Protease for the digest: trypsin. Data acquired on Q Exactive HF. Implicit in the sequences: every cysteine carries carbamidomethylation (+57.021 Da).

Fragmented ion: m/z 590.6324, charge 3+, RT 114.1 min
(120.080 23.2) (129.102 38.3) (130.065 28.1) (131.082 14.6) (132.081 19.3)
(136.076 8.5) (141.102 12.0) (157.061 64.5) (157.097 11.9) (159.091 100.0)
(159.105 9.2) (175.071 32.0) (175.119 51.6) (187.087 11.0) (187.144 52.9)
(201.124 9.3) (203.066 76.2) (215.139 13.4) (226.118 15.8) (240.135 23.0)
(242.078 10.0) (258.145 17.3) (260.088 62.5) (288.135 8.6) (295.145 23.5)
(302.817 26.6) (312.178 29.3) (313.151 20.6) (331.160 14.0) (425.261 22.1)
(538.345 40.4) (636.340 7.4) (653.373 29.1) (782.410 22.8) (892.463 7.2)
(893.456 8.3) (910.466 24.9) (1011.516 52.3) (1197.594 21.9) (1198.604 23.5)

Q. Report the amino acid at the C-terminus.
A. Arginine, written R.

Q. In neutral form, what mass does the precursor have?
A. First m/z − 1.00728, then × 3: 1768.875 Da.

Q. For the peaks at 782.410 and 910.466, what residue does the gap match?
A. Gap of 128.056 observed, consistent with residue mass 128.059 for glutamine (Q).

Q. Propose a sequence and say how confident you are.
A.
- SDGVTLWTQEDLLHR (prob. 99%)

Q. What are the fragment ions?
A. 129.102: int. GV-CO, 157.097: int. GV, 159.091: imm W, 175.071: a2, 175.119: y1, 187.144: int. TL-CO, 201.124: int. VT, 203.066: b2, 215.139: int. TL, 240.135: int. GVT-H2O, 242.078: b3-H2O, 258.145: int. GVT, 260.088: b3, 288.135: int. WT, 312.178: y2, 425.261: y3, 538.345: y4, 636.340: y5-NH3, 653.373: y5, 782.410: y6, 892.463: y7-H2O, 893.456: y7-NH3, 910.466: y7, 1011.516: y8, 1197.594: y9, 1198.604: y9 isotope

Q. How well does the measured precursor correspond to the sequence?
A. The error is +0.5 ppm, given a calculated m/z of 590.6321.

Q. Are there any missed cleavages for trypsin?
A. The peptide contains none.

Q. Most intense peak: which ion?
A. For m/z 159.091, the assignment is imm W: the immonium ion of tryptophan.

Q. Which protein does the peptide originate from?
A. Outer membrane protein assembly factor BamB (bamB, B4EZT0, Proteus mirabilis), residues 309 to 323.